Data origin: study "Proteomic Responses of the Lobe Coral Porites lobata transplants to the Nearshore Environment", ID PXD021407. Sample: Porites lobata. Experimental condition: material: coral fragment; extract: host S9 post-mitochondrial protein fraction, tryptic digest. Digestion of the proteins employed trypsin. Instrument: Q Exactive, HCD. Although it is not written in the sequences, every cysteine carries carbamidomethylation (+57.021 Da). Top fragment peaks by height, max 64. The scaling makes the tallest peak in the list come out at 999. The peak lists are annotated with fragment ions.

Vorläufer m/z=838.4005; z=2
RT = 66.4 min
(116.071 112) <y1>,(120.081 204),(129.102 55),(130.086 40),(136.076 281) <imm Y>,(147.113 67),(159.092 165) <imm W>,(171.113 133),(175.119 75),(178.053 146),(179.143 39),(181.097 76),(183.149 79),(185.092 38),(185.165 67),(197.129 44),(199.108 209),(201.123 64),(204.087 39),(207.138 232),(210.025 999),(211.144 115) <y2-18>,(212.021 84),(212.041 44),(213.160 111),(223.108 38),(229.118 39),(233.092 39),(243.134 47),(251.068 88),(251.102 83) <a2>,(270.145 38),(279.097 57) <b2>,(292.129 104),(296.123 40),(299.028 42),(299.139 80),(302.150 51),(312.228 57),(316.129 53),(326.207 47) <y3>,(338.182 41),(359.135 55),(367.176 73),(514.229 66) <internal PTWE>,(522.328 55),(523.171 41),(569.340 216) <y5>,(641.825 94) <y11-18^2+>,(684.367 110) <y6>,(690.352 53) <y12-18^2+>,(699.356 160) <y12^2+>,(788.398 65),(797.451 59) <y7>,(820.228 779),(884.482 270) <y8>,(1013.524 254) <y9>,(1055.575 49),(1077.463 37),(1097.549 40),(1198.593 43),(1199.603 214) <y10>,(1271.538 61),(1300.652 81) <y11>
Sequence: YDPTWESLDSRPIP
Match confidence: high, 99%
Molecular formula: C76H110N18O25
Calculated monoisotopic mass: 1674.7890 Da
Error: -1.5 ppm
Matched intensity: 33%
Bonds covered: 10 of 13
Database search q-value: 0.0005
Neutral mass: 1674.786 Da
Peptide ends: one end was not made by the enzyme
Order not fixed by the main ion series: Y1-D2, S10-R11, P12-I13